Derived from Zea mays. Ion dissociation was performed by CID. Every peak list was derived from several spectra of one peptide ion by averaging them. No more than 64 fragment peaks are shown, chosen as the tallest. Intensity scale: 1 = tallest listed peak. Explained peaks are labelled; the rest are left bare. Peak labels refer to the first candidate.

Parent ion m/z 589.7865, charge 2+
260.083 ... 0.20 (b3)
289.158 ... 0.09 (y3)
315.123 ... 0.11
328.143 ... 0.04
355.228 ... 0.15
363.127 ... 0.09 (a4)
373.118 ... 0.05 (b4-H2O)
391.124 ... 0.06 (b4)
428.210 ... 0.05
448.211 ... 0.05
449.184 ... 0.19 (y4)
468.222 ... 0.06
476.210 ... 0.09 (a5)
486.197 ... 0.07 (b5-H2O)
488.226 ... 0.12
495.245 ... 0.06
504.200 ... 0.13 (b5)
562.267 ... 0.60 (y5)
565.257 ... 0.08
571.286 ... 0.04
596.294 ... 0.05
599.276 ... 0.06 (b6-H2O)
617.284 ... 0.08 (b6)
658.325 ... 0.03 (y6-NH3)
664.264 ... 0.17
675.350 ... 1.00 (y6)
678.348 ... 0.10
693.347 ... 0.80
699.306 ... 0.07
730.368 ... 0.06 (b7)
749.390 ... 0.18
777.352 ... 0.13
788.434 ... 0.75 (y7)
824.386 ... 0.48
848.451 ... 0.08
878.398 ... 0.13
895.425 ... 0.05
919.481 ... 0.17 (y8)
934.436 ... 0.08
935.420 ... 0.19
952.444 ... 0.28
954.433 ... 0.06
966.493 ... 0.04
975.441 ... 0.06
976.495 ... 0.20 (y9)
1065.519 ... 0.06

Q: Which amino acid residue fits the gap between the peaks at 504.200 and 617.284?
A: A residue mass of 113.084, that of leucine or isoleucine (L/I), matches the observed gap of 113.084.

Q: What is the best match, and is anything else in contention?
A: {"SDGMLLLC[+57.0215]GGR": "99%"}

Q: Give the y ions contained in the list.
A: y3, y4, y5, y6, y7, y8 and y9.

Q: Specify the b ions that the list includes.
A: b3, b4, b5, b6 and b7.